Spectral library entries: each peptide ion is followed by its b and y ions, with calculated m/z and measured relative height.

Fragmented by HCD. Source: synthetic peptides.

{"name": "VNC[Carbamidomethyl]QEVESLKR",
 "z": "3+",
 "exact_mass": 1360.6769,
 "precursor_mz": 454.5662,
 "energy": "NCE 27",
 "peakList": [[175.119, 9, "y1"], [214.119, 19, "b2"], [252.169, 6, "y4^2"], [303.214, 4, "y2"], [316.690, 4, "y5^2"], [366.224, 7, "y6^2"], [374.149, 4, "b3"], [416.298, 3, "y3"], [430.745, 12, "y7^2"], [494.775, 13, "y8^2"], [503.330, 17, "y4"], [574.790, 91, "y9^2"], [631.250, 6, "b5"], [631.812, 100, "y10^2"], [731.441, 13, "y6"], [860.484, 15, "y7"], [988.542, 7, "y8"]]}

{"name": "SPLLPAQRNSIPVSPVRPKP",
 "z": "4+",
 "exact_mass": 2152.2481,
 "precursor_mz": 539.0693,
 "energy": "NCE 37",
 "peakList": [[116.071, 56, "y1"], [171.113, 2, "y3^2"], [185.092, 48, "b2"], [249.163, 2, "y4^2"], [298.176, 78, "b3"], [341.218, 4, "y3"], [347.224, 16, "y6^2"], [390.740, 11, "y7^2"], [411.260, 22, "b4"], [488.801, 24, "y9^2"], [489.280, 19, "b9^2"], [497.319, 4, "y4"], [532.796, 13, "b10^2"], [581.672, 3, "y16^3"], [589.338, 6, "b11^2"], [596.388, 14, "y5"], [693.441, 80, "y6"], [780.473, 100, "y7"], [787.960, 5, "y14^2"], [823.478, 14, "y15^2"], [872.005, 57, "y16^2"], [879.541, 28, "y8"], [928.547, 5, "y17^2"], [976.594, 69, "y9"], [1177.669, 3, "b11"]]}

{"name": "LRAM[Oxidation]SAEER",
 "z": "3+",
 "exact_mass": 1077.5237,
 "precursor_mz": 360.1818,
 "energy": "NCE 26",
 "peakList": [[175.119, 28, "y1"], [244.636, 5, "b4^2"], [270.192, 7, "b2"], [288.152, 6, "b5^2"], [304.162, 47, "y2"], [341.230, 18, "b3"], [433.204, 100, "y3"], [483.227, 15, "y8^2"], [488.265, 12, "b4"], [504.241, 23, "y4"], [575.297, 28, "b5"], [591.273, 32, "y5"]]}

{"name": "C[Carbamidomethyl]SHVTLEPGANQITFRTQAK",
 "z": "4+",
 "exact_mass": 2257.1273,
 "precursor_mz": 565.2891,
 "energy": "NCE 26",
 "peakList": [[147.113, 2, "y1"], [218.150, 1, "y2"], [293.126, 3, "b5^2"], [349.668, 3, "b6^2"], [385.129, 3, "b3"], [414.189, 12, "b7^2"], [426.240, 1, "y7^2"], [477.928, 100, "y13^3"], [482.782, 2, "y8^2"], [484.197, 6, "b4"], [546.812, 2, "y9^2"], [585.245, 11, "b5"], [603.833, 8, "y10^2"], [639.352, 6, "y11^2"], [667.862, 21, "y12^2"], [698.329, 15, "b6"], [716.389, 91, "y13^2"], [780.910, 2, "y14^2"], [827.372, 25, "b7"], [851.473, 3, "y7"], [964.557, 1, "y8"]]}

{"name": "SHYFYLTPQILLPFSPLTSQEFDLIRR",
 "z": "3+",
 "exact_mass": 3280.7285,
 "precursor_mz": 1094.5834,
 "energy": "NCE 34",
 "peakList": [[175.119, 15, "y1"], [225.098, 100, "b2"], [279.198, 4, "y4^2"], [388.162, 80, "b3"], [535.230, 25, "b4"], [557.388, 20, "y4"], [632.836, 1, "y10^2"], [698.293, 16, "b5"], [737.904, 3, "y12^2"], [738.898, 2, "b12^2"], [781.420, 2, "y13^2"], [811.377, 9, "b6"], [819.484, 3, "y6"], [903.481, 19, "y15^2"], [904.475, 7, "b15^2"], [912.425, 7, "b7"], [960.023, 4, "y16^2"], [1016.565, 5, "y17^2"], [1073.107, 2, "y18^2"], [1137.136, 2, "y19^2"], [1163.617, 2, "y9"], [1185.663, 42, "y20^2"], [1236.187, 14, "y21^2"], [1292.729, 11, "y22^2"], [1374.260, 11, "y23^2"], [1447.794, 8, "y24^2"], [1474.801, 2, "y12"], [1529.326, 10, "y25^2"], [1805.954, 4, "y15"], [1807.942, 1, "b15"]]}

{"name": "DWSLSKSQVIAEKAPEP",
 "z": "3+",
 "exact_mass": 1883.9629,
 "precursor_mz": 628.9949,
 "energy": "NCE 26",
 "peakList": [[116.071, 100, "y1"], [302.114, 35, "b2"], [342.166, 21, "y3"], [389.146, 15, "b3"], [466.727, 9, "b8^2"], [516.261, 15, "b9^2"], [692.378, 26, "y13^2"], [741.378, 53, "y7"], [748.920, 15, "y14^2"], [772.409, 15, "b14^2"], [792.436, 79, "y15^2"], [854.462, 21, "y8"], [885.457, 71, "b16^2"], [932.447, 18, "b8"], [1031.516, 26, "b9"]]}